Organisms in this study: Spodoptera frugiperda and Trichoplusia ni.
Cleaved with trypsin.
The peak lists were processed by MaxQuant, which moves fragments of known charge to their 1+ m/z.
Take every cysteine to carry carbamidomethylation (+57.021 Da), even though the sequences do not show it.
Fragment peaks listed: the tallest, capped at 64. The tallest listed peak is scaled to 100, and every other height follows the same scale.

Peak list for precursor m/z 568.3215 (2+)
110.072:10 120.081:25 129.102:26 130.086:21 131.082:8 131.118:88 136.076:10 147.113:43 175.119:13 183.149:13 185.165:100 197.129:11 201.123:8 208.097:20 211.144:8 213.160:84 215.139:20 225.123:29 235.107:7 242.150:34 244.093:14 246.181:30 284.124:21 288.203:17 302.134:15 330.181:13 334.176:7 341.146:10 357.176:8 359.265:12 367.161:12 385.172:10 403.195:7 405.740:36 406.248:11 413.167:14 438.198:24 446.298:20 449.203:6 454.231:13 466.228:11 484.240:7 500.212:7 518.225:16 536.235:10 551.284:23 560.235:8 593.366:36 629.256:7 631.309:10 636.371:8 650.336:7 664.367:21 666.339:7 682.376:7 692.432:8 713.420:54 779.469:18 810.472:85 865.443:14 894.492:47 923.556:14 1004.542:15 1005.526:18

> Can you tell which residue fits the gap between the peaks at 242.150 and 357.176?
Subtraction gives 115.026, which matches the residue mass of aspartate (D) (115.027).

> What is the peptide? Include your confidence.
LQDSVFSIVK (0.99)

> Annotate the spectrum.
147.113 = y1; 246.181 = y2; 359.265 = y3; 446.298 = y4; 593.366 = y5; 692.432 = y6; 779.469 = y7; 894.492 = y8; 242.150 = b2; 357.176 = b3; 129.102 = y1-H2O; 130.086 = y1-NH3; 1004.542 = y9-H2O; 1005.526 = y9-NH3; 225.123 = b2-NH3; 284.124 = DSV-H2O internal; 302.134 = DSV internal; 334.176 = SVF internal; 449.203 = DSVF internal; 120.081 = imm(F)

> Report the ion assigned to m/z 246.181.
The ion at m/z 246.181 is y2, corresponding to the last 2 residues (VK), charge 1+.